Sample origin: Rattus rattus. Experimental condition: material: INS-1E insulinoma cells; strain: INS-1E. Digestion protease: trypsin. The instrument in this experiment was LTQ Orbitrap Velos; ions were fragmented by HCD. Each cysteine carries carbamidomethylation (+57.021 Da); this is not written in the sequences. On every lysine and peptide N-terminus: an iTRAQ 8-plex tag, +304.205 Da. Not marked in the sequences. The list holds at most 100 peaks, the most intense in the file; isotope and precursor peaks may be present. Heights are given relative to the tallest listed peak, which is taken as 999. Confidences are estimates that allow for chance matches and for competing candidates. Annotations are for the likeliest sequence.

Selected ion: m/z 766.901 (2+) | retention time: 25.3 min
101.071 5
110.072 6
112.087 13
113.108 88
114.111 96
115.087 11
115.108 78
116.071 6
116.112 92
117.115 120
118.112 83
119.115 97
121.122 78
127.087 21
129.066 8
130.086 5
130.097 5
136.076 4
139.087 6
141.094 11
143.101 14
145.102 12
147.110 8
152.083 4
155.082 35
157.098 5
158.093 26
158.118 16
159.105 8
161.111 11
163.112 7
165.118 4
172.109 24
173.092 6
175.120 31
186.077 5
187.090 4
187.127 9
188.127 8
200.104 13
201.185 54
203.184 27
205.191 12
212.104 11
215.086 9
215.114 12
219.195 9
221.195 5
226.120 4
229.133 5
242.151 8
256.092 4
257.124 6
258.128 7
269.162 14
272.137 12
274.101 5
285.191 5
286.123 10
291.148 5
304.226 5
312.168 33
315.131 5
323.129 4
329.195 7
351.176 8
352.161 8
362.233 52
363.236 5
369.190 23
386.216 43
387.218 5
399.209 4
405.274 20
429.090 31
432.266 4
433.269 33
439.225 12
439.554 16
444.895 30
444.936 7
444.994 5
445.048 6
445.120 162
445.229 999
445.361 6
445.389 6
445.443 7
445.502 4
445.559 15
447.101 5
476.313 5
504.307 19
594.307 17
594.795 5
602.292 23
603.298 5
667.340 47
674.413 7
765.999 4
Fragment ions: 112.087 = imm. R-17; 113.108 = reporter ion; 114.111 = reporter ion; 115.108 = reporter ion; 116.112 = reporter ion; 117.115 = reporter ion; 118.112 = reporter ion; 119.115 = reporter ion; 121.122 = reporter ion; 158.093 = y1-17; 175.120 = y1; 215.114 = y2-17; 312.168 = y3-17; 329.195 = y3; 362.233 = b1; 363.236 = b1 M+1; 369.190 = y4-17; 386.216 = y4; 387.218 = y4 M+1; 405.274 = a2; 433.269 = b2; 476.313 = a3; 504.307 = b3; 602.292 = y6; 603.298 = y6 M+1; 674.413 = b5
Best match: GAALGAADSEGPGR
Probability correct: 0.90
PTMs: only the fixed ones
Formula: C56[13C]7H105N20[15N]O23
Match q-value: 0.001
Protein: Potassium/sodium hyperpolarization-activated cyclic nucleotide-gated channel 4 (Hcn4, Q9JKA7)
Location: 69-82
Precursor neutral mass: 1531.787 Da